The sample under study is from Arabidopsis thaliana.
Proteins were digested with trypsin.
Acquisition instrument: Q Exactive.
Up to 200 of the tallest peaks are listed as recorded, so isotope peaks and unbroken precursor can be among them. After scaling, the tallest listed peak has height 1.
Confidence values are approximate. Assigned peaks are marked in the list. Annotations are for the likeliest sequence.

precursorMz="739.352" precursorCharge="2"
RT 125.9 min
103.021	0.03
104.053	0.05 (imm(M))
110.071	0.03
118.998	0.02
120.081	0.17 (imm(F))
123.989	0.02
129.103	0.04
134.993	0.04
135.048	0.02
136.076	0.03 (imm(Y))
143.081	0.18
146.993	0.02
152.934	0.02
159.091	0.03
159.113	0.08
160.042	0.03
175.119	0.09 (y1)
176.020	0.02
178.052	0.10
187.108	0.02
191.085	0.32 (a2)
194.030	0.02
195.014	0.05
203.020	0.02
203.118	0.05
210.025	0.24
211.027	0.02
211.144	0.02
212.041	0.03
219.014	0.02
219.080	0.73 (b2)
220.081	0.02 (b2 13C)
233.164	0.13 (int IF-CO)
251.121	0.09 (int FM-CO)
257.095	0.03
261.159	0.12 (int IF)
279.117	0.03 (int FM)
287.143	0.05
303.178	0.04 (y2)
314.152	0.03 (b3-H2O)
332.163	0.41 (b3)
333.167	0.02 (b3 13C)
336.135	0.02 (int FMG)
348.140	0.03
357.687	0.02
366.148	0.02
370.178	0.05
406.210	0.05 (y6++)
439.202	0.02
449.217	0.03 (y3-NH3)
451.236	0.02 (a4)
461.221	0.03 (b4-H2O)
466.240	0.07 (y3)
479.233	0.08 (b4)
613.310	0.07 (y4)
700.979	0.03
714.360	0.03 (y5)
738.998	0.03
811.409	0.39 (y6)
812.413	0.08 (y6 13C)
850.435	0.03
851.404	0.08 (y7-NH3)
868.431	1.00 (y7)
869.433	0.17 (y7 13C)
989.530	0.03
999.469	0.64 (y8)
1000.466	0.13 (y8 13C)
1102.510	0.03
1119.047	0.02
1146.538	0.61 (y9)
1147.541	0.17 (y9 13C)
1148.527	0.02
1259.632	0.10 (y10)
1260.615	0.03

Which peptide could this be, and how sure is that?
#1 SMIFMGPTFYQR	99%

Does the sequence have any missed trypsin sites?
No missed sites.

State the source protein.
DNA-directed RNA polymerases IV and V subunit 2 (NRPD2, Q9LK40), residues 1028 to 1039; number of other genes with the same peptide: 2.

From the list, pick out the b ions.
b2, b3 and b4.